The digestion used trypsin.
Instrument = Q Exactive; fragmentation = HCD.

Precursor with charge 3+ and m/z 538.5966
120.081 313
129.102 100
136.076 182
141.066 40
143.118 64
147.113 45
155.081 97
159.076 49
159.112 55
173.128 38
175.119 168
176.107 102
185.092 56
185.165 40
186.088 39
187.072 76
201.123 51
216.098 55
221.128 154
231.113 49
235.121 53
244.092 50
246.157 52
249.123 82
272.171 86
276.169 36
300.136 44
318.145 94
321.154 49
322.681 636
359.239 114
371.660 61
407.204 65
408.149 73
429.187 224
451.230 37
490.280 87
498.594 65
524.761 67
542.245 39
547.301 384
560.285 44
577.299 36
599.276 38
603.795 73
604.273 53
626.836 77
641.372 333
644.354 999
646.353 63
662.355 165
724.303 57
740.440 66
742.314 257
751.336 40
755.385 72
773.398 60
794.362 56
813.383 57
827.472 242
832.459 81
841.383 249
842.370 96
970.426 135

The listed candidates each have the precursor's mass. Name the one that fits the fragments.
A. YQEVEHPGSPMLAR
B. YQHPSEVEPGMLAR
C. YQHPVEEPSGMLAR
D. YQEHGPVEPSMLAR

It's B: YQHPSEVEPGMLAR. The counts of b and y ions that match are 4 for A, 13 for B, 6 for C and 4 for D.

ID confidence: 99%
Fragment matches: 136.076 is Y immonium, 155.081 is int. PG, 175.119 is y1, 185.092 is int. PS, 235.121 is int. HP, 246.157 is y2, 322.681 is y6 2+, 359.239 is y3, 371.660 is b6 2+, 429.187 is b3, 490.280 is y4, 542.245 is int. PSEVE, 547.301 is y5, 644.354 is y6, 724.303 is b6-H2O, 742.314 is b6, 755.385 is y7-H2O, 773.398 is y7, 813.383 is a7, 841.383 is b7, 970.426 is b8